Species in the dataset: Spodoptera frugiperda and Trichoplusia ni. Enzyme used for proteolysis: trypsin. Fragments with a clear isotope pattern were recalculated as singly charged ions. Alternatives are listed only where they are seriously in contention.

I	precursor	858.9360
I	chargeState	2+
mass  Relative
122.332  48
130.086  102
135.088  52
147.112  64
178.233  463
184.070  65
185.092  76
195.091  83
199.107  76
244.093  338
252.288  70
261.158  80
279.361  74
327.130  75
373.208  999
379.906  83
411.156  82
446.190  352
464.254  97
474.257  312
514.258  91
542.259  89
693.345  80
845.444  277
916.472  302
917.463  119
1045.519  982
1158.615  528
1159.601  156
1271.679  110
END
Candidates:
1. TTNELLEANGSLTPEK (confidence 0.99)
PTMs: none | Error: -0.2 ppm | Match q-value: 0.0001 | Species: Trichoplusia ni
Explained peaks:
- 130.09: y1-NH3
- 147.11: y1
- 185.09: b2-H2O
- 199.11: int TP
- 244.09: int NE
- 373.21: y3
- 446.19: b4
- 474.26: y4
- 514.26: y10-H2O++
- 845.44: y8
- 916.47: y9
- 1045.52: y10
- 1158.62: y11
- 1271.68: y12